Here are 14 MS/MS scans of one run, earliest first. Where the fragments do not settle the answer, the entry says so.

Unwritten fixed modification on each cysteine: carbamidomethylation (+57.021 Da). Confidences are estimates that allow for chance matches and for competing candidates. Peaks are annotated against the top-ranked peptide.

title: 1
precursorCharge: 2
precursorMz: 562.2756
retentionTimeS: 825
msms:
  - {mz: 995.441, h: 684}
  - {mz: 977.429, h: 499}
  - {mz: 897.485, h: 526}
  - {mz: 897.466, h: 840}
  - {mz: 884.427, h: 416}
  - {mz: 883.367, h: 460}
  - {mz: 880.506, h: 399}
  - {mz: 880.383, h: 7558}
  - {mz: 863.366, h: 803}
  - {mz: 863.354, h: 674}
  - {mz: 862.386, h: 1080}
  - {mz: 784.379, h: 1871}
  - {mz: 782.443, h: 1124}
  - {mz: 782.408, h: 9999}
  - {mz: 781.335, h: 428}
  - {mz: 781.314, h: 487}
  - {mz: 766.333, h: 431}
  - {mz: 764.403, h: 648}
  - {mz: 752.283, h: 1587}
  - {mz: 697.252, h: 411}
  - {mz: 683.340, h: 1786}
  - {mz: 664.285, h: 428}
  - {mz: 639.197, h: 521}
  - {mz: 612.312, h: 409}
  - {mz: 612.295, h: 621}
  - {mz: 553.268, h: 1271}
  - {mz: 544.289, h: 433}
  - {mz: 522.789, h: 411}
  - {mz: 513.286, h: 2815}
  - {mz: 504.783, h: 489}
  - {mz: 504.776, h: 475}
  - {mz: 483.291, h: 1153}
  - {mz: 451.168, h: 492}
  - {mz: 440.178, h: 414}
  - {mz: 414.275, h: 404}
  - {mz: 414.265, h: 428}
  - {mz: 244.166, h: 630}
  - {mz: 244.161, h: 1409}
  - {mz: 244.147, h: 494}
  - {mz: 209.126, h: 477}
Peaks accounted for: y2 (244.166); y7 (781.314); y9 (995.441); b4 (414.275); b8 (880.383); b9 (977.429); y6-H3PO4 (612.295); y7-H3PO4 (683.340); y8-H3PO4 (784.379); y9-H3PO4 (897.466); b5-H3PO4 (483.291); b8-H3PO4 (782.408); b8-H2O (862.386); b8-NH3 (863.354); parent-H3PO4²⁺ (513.286); parent-H2O²⁺ (553.268)
Peptide: KLTAS(+79.97)PSDPK (highly likely) or KLTASPS(+79.97)DPK (less likely)
Localization is not certain.
Monoisotopic mass: 1122.5322 Da
Order not fixed by the main ion series: L2-T3, S5-D8

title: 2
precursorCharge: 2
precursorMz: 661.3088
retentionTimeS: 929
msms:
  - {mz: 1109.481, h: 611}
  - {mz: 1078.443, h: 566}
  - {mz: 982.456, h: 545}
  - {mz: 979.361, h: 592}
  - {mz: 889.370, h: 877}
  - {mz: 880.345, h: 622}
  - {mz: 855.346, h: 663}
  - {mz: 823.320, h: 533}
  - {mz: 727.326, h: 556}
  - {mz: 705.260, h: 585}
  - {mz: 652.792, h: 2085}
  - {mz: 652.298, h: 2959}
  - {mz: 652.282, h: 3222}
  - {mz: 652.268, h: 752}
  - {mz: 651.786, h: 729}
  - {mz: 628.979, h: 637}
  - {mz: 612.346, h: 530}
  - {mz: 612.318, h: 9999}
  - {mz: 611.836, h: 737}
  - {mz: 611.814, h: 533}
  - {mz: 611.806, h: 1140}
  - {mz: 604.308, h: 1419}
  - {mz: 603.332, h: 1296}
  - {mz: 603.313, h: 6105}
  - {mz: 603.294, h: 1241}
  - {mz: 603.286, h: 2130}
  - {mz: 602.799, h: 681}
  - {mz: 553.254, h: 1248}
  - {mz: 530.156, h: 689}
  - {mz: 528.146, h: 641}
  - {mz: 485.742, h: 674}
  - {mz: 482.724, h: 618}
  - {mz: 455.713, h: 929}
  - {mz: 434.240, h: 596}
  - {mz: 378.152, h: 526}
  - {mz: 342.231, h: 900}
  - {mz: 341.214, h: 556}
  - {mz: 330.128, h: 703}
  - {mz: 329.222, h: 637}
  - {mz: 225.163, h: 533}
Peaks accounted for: b3 (329.222); b7 (889.370); y9-H3PO4 (982.456); b2-NH3 (225.163); parent-H3PO4²⁺ (612.318); parent-H2O²⁺ (652.298); parent-NH3²⁺ (652.792)
Peptide: KLSS(+79.97)ETYSQAK (about even) or KLS(+79.97)SETYSQAK (less likely) or KLSSET(+79.97)YSQAK (less likely) or KLSSETY(+79.97)SQAK (less likely)
Localization is not certain.

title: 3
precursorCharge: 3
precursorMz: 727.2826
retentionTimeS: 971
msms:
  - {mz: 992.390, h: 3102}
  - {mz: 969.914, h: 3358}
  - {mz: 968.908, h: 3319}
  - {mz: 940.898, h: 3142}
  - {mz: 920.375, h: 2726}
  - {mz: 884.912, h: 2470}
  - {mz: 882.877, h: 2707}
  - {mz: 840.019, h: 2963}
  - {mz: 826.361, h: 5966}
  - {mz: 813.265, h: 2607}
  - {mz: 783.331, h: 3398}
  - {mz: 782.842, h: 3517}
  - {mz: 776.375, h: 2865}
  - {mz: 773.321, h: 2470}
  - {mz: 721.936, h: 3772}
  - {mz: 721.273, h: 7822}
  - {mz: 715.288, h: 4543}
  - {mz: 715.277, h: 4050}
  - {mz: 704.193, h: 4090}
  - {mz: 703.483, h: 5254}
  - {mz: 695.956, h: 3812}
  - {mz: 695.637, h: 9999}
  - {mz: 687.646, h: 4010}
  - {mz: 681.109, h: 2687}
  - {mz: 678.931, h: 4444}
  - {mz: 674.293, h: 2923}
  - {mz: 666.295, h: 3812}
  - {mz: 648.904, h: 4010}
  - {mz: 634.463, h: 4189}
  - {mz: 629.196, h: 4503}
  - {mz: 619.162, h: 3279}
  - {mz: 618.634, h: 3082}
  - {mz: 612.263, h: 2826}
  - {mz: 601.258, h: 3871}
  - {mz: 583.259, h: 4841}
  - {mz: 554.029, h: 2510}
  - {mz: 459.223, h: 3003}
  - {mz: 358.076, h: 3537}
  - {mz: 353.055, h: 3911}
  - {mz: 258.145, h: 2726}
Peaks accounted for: y10²⁺ (601.258); y16²⁺ (882.877); y18²⁺ (968.908); b7 (704.193); parent-H2O³⁺ (721.273)
Peptide: Y(+79.97)GDGGSSFQSTTGHCVHM(+15.99)R (about even)

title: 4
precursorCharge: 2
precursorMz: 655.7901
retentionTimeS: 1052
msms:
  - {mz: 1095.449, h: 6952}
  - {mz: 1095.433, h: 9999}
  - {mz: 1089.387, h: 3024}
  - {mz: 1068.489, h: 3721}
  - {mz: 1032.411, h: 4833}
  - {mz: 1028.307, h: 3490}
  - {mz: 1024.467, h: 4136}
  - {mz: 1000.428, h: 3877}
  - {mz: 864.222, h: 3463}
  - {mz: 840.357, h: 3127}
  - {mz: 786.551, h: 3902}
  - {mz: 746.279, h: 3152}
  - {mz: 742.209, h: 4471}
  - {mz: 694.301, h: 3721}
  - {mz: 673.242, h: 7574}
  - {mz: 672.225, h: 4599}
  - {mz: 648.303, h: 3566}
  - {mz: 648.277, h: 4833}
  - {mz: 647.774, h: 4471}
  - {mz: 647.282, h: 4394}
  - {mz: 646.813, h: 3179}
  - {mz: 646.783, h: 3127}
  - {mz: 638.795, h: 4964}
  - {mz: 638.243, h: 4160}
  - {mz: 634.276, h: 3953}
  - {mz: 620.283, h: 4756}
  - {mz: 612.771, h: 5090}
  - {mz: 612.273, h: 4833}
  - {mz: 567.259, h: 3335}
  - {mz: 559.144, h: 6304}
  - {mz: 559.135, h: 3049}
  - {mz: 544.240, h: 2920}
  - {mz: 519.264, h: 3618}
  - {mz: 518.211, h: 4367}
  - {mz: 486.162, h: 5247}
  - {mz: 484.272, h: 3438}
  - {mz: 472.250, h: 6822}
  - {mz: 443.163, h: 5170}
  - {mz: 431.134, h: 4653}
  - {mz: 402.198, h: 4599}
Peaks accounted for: y8 (1095.433); y9²⁺ (612.273); b4 (402.198); b6 (694.301); b8-H2O (1032.411); parent-H2O²⁺ (646.783); parent-NH3²⁺ (647.282); y9²⁺ iso1 (612.771)
Peptide: SKADYELY(+79.97)NK (highly likely)
Monoisotopic mass: 1309.5591 Da
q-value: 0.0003
Order not fixed by the main ion series: A3-D4, Y5-E6, L7-K10

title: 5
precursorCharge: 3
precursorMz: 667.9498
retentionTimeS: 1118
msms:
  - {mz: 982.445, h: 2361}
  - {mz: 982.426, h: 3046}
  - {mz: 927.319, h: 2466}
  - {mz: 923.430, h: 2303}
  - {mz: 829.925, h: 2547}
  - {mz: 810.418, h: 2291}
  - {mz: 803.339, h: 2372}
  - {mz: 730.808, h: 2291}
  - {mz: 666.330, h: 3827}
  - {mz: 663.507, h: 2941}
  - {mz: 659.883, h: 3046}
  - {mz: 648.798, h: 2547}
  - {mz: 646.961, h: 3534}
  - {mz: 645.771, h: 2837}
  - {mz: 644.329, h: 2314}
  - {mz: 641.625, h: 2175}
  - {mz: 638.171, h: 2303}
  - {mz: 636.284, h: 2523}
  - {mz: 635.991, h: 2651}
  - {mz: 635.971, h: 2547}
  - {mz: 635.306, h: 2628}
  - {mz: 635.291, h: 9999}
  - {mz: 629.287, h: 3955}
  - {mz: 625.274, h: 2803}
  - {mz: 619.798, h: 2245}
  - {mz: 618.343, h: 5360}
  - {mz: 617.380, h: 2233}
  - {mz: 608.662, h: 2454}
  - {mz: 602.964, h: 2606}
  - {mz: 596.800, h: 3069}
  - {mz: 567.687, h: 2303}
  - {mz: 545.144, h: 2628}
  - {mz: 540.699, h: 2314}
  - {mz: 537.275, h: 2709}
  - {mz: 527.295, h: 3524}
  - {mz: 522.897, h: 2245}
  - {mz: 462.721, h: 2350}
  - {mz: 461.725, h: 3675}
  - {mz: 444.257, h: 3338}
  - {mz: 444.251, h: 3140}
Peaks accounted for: y4 (444.257); y5 (625.274); y8²⁺ (461.725); b8²⁺ (540.699); b10²⁺ (645.771); y5-H3PO4 (527.295); b8-H3PO4 (982.426); b12-H3PO4²⁺ (730.808); parent-H3PO4³⁺ (635.291)
Peptide: M(+15.99)HIEKDET(+79.97)PLST(+79.97)PTAR (about even) or M(+15.99)HIEKDETPLS(+79.97)T(+79.97)PTAR (less likely)
Localization is not certain.

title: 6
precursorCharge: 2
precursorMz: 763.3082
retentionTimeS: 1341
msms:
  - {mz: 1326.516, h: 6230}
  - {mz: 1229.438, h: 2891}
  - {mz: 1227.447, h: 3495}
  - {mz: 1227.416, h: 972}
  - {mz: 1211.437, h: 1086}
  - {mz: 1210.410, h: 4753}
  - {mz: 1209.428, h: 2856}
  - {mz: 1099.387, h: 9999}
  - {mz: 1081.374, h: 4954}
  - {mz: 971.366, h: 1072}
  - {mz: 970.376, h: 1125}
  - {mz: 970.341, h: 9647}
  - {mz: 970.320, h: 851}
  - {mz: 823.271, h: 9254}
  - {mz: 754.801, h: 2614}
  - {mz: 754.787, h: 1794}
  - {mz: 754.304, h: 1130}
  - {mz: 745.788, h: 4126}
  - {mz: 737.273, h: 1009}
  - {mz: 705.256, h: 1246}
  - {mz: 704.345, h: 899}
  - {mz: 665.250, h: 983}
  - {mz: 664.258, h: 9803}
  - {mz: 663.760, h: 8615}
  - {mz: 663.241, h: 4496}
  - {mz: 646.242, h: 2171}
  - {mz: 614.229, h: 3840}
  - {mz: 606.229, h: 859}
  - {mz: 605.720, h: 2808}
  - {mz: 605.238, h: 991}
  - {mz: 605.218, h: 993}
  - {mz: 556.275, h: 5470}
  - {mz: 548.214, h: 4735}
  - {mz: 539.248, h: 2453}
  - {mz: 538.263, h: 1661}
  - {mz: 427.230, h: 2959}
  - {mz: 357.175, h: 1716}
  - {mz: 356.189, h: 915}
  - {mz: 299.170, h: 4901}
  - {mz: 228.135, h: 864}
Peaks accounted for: y4 (548.214); y5 (663.241); y6 (823.271); y7 (970.341); y8 (1099.387); y9 (1227.447); y9²⁺ (614.229); y10 (1326.516); y10²⁺ (663.760); b3 (299.170); b4 (427.230); b5 (556.275); y8-H2O (1081.374); y9-H2O (1209.428); y9-NH3 (1210.410); y9-H2O²⁺ (605.218); y9-NH3²⁺ (605.720); b5-H2O (538.263); b5-NH3 (539.248); parent-H2O²⁺ (754.304); parent-NH3²⁺ (754.787); int QV (228.135); y10²⁺ iso1 (664.258)
Peptide: AQVQEFCDY(+79.97)GTK (almost certain)
Monoisotopic mass: 1524.5956 Da
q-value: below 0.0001
Order not fixed by the main ion series: A1-Q2, Y9-K12

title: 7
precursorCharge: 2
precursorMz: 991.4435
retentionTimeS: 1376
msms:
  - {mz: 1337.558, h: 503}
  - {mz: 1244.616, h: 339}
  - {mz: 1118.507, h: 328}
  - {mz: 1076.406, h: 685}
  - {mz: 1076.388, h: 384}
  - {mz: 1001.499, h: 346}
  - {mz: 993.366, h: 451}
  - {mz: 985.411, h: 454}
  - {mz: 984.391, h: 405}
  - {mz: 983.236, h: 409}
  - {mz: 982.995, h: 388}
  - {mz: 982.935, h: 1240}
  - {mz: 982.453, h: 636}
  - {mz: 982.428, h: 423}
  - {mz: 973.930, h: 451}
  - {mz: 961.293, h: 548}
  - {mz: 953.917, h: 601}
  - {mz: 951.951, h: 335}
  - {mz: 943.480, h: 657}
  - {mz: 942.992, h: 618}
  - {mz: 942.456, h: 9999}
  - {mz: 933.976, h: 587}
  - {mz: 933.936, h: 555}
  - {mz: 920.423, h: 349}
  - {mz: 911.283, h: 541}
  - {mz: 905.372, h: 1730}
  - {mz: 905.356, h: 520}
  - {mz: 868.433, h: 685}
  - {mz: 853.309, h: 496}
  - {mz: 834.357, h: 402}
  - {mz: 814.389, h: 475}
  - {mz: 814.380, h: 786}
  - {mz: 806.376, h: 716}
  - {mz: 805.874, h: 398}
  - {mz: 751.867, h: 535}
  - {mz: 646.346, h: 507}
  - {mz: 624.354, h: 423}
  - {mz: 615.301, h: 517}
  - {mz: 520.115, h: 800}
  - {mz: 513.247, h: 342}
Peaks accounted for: y5 (646.346); y10 (1244.616); y14²⁺ (834.357); y17-H2O²⁺ (953.917); parent-H3PO4²⁺ (942.456); parent-H2O²⁺ (982.428); parent-NH3²⁺ (982.935)
Peptide: GSLGS(+79.97)QGAKDEPEEELQK (about even) or GS(+79.97)LGSQGAKDEPEEELQK (less likely)
Localization is not certain.

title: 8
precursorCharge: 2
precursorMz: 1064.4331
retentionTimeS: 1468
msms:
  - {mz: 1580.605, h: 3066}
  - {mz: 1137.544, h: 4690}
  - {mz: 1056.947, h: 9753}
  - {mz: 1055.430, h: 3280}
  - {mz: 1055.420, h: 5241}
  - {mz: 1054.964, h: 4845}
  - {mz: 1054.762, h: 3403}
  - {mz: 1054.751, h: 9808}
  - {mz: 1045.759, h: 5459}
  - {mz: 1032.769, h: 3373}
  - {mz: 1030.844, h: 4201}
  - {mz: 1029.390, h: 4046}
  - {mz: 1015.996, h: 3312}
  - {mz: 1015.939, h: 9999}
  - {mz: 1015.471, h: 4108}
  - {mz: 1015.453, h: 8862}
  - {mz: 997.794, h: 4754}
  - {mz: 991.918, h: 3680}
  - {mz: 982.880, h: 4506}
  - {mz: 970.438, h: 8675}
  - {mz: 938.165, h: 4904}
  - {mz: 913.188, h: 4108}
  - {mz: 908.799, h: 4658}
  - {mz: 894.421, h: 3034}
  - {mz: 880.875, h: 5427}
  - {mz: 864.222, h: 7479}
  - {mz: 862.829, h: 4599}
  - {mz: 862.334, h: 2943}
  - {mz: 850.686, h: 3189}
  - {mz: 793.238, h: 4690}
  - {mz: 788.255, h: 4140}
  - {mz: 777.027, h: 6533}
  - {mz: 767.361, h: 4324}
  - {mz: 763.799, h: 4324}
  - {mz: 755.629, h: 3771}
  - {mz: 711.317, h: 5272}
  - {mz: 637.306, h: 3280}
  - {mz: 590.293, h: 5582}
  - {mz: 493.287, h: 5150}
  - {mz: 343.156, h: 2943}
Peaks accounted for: y7 (637.306); y9 (894.421); y12 (1137.544); y17²⁺ (862.334); parent-H3PO4²⁺ (1015.453); parent-H2O²⁺ (1055.430); y17²⁺ iso1 (862.829)
Peptide: FSGIS(+79.97)GCSDGVSQEGSASSTK (about even) or FSGISGCS(+79.97)DGVSQEGSASSTK (less likely)
Localization is not certain.

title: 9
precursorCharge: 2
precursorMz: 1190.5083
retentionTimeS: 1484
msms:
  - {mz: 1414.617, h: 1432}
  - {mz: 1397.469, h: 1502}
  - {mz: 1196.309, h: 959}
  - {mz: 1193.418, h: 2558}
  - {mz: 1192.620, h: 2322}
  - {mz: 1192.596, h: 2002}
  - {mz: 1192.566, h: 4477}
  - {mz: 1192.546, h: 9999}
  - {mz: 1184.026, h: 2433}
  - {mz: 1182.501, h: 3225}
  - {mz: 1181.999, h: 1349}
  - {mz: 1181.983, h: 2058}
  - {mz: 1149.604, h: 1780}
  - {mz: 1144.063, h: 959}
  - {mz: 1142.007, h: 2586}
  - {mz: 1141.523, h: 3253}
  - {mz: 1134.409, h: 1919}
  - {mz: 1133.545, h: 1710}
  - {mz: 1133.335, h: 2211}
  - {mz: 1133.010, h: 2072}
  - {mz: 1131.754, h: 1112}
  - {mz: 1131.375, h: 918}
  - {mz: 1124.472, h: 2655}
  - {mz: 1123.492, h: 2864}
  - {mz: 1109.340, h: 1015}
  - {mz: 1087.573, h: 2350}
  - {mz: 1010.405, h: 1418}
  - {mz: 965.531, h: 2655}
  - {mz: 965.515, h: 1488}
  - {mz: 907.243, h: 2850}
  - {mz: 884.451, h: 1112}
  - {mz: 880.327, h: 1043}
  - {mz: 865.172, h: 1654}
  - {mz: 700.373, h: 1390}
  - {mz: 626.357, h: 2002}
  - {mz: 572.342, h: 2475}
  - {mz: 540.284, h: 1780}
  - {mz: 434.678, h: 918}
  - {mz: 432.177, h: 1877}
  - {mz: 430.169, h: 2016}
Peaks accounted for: y7 (700.373); y10 (965.515); y12 (1149.604); b3 (430.169); b7 (880.327); b19²⁺ (1010.405); b12-H2O (1397.469); parent-H3PO4²⁺ (1141.523); parent-NH3²⁺ (1181.983)
Peptide: EHYPVSS(+79.97)PSS(+79.97)PSPPAQPGGVSR (about even) or EHYPVS(+79.97)SPSS(+79.97)PSPPAQPGGVSR (less likely) or EHY(+79.97)PVSSPSS(+79.97)PSPPAQPGGVSR (less likely) or EHYPVSS(+79.97)PS(+79.97)SPSPPAQPGGVSR (less likely)
Localization is not certain.

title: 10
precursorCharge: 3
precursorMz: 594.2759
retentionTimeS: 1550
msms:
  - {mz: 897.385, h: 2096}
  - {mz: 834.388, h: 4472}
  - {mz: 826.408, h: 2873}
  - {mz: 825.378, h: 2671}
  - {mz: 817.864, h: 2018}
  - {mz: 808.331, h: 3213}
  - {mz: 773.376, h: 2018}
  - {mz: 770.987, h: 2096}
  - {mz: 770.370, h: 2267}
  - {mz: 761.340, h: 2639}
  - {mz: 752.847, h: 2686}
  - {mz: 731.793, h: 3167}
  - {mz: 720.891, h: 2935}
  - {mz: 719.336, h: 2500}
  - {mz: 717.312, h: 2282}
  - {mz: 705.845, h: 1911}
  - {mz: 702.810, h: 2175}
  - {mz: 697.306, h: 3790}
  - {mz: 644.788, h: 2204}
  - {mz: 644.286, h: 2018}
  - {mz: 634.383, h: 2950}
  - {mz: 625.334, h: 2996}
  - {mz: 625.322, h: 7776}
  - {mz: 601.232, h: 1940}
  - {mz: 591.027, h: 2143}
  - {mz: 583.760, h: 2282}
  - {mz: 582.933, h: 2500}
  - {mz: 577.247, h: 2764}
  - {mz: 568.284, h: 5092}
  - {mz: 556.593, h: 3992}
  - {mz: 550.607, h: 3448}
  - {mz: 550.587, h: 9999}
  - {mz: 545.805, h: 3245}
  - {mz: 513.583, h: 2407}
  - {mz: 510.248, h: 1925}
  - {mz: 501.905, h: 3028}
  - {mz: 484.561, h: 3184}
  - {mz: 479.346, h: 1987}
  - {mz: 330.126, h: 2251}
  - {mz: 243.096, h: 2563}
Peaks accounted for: y4 (510.248); y9²⁺ (625.322); y12³⁺ (513.583); y13²⁺ (834.388); y13³⁺ (556.593); b2 (243.096); b3 (330.126); b7 (773.376); b13²⁺ (817.864); y12-NH3²⁺ (761.340); y13-H2O²⁺ (825.378)
Peptide: (+42.01)-AESSDKLY(+79.97)RVEYAK (more likely than not) or (+42.01)-AESSDKLYRVEY(+79.97)AK (less likely)
Localization is not certain.

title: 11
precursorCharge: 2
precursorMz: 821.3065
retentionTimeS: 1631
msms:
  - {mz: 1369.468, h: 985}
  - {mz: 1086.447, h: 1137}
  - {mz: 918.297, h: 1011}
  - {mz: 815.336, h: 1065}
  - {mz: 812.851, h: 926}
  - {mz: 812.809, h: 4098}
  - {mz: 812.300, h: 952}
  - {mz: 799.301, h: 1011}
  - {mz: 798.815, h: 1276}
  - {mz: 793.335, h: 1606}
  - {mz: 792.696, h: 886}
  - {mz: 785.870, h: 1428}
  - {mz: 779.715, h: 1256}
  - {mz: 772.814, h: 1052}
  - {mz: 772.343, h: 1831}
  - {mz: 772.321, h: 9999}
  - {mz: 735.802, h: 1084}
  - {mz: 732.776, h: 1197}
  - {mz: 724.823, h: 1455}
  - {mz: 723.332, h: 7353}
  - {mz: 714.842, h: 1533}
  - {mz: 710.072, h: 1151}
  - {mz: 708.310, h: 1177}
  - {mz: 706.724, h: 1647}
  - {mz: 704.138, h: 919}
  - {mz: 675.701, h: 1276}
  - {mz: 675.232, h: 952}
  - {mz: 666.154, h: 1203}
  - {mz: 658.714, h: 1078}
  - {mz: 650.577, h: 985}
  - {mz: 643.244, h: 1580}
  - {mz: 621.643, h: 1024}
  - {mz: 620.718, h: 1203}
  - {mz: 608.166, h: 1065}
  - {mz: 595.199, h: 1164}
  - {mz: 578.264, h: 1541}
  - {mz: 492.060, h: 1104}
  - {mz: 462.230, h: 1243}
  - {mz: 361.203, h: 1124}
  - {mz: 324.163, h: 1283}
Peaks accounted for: y3 (462.230); y6 (793.335); y10 (1369.468); b8-H2O (918.297); b11-NH3²⁺ (675.232); parent-H3PO4²⁺ (772.321); parent-H2O²⁺ (812.300); parent-NH3²⁺ (812.809)
Peptide: KGSS(+79.97)T(+79.97)DISEDWEK (less likely) or KGS(+79.97)S(+79.97)TDISEDWEK (less likely) or KGS(+79.97)ST(+79.97)DISEDWEK (less likely)
Localization is not certain.

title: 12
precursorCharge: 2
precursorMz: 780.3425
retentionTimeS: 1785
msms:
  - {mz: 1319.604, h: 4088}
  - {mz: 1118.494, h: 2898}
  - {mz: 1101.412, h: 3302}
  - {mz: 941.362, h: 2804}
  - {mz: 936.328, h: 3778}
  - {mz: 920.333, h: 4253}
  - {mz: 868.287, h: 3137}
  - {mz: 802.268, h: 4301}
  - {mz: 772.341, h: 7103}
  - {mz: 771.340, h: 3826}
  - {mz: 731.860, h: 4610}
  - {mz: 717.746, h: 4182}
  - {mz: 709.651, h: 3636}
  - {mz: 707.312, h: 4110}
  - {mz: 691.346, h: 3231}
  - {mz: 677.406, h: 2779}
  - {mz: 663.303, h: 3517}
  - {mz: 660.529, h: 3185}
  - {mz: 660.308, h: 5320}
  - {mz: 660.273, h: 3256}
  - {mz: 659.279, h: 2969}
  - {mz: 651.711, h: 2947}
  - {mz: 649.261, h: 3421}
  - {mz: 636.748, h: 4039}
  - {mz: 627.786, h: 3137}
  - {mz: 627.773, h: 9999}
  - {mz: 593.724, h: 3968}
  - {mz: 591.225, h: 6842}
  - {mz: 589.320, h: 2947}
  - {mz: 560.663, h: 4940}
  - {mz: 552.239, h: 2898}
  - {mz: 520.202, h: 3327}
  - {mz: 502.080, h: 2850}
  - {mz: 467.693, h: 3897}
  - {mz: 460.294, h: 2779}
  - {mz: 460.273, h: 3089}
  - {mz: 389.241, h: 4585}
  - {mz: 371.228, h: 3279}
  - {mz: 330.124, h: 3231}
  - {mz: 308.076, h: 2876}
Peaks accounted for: y3 (389.241); y4 (460.273); y5 (589.320); y10²⁺ (627.773); y11²⁺ (663.303); y3-H2O (371.228); parent-H2O²⁺ (771.340)
Peptide: FSAHY(+79.97)DAVEAELK (highly likely)
Monoisotopic mass: 1558.6705 Da
Order not fixed by the main ion series: F1-S2, H4-V8, E11-K13

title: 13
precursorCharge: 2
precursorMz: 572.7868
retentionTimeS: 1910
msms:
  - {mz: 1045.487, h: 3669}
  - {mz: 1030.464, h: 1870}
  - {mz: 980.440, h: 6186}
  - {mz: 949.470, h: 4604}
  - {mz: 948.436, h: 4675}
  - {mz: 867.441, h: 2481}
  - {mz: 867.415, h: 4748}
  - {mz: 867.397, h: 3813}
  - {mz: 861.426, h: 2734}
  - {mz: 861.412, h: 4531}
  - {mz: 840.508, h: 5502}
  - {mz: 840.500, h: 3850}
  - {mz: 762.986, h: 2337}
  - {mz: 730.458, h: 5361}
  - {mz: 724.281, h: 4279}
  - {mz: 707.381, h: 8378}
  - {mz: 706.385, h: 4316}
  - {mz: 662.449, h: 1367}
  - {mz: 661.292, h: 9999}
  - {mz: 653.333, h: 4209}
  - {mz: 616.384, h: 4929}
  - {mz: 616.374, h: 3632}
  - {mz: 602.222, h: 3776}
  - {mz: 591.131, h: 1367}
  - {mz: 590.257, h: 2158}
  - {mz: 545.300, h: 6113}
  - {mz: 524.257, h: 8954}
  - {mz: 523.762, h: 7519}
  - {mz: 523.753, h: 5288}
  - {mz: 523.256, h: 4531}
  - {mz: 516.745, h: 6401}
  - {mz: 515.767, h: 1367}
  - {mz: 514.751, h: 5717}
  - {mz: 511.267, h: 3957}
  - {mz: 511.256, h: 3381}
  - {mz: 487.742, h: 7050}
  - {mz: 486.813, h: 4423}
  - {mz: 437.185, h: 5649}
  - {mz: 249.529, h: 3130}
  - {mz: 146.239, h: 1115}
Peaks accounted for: y4 (590.257); y5 (661.292); y7 (861.412); y8 (948.436); y9 (1045.487); y9²⁺ (523.256); b9-H2O (980.440); y9²⁺ iso1 (523.753)
Peptide: VPSSLAY(+79.97)SLK (almost certain)
Monoisotopic mass: 1143.5577 Da
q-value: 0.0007
Order not fixed by the main ion series: S4-L5, Y7-K10

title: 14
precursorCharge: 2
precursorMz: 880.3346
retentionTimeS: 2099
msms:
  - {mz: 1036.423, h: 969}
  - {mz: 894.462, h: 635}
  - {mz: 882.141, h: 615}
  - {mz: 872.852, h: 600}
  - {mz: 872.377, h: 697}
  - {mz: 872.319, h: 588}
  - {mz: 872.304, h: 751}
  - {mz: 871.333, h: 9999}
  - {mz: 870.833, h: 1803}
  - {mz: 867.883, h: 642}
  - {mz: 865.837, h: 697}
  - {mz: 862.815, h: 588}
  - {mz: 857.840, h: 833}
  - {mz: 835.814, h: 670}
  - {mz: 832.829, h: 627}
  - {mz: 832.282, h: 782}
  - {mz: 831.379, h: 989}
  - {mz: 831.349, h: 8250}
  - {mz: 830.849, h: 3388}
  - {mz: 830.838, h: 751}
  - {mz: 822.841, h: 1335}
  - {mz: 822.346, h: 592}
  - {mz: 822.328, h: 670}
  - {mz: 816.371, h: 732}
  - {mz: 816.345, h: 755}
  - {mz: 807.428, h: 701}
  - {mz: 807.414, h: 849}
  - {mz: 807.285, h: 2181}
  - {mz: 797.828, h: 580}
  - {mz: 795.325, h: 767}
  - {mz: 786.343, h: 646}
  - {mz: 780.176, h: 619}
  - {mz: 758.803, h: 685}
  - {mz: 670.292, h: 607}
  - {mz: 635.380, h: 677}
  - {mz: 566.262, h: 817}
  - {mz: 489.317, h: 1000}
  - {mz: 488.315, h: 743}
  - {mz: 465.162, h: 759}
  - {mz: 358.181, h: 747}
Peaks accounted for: y4 (488.315); y5 (635.380); parent-H3PO4²⁺ (831.349); parent-H2O²⁺ (871.333)
Peptide: S(+79.97)MGETES(+79.97)GDAFLDLK (less likely) or SMGET(+79.97)ES(+79.97)GDAFLDLK (less likely) or S(+79.97)MGET(+79.97)ESGDAFLDLK (less likely)
Localization is not certain.

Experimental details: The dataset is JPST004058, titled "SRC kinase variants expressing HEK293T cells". The biological material was derived from Homo sapiens. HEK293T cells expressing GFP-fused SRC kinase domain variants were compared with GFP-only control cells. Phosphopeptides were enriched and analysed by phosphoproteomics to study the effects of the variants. Sample conditions: strain: HEK293T; material: cell lysate; extract: TiO2 phosphopeptide enrichment. Protease: trypsin.